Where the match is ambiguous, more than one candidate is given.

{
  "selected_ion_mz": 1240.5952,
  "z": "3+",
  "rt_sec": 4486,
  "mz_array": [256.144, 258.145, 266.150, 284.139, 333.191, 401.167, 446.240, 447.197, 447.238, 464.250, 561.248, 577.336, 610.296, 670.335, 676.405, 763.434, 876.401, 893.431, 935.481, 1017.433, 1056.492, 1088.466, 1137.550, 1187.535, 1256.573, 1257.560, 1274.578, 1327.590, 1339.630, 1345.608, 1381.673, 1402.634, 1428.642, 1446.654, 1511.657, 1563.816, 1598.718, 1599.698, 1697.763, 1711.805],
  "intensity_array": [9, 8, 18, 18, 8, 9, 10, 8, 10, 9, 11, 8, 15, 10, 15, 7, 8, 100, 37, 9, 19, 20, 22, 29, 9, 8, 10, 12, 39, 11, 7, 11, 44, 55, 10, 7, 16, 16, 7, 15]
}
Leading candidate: DLD[Carbamidomethyl]FSTSHGAVSATPPAPTLVSGDPWYPWYNWK - 0.30; alternatively D[Carbamidomethyl]LDFSTSHGAVSATPPAPTLVSGDPWYPWYNWK - 0.25; alternatively [Carbamidomethyl]-DLDFSTSHGAVSATPPAPTLVSGDPWYPWYNWK - 0.10
The fragments leave the site open.
Fragment ions (top candidate):
  893.431 y6
  1446.654 b14
  1428.642 b14-H2O
  1339.630 y9
  1187.535 b11
  1137.550 y19 2+
  1088.466 b10
  1056.492 y7
  284.139 int(PW)
  266.150 int(PPA)
  1598.718 y12
  1711.805 b17
  610.296 y4
  1327.590 b13-H2O
  1345.608 b13
  561.248 int(PWYN)
  1511.657 y11
  1274.578 b12
  447.238 y3
  464.250 int(PPAPT)
  401.167 b3
  1256.573 b12-H2O
  1017.433 b9
  256.144 int(PW-CO)
  333.191 y2
  258.145 int(AVS)
  876.401 y6-NH3
  577.336 int(PPAPTL)
  1697.763 y13

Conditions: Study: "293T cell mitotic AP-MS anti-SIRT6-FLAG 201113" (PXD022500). The sample was sourced from Homo sapiens. Proteins were subjected to digestion with trypsin. Instrument = Q Exactive HF; fragmentation = HCD.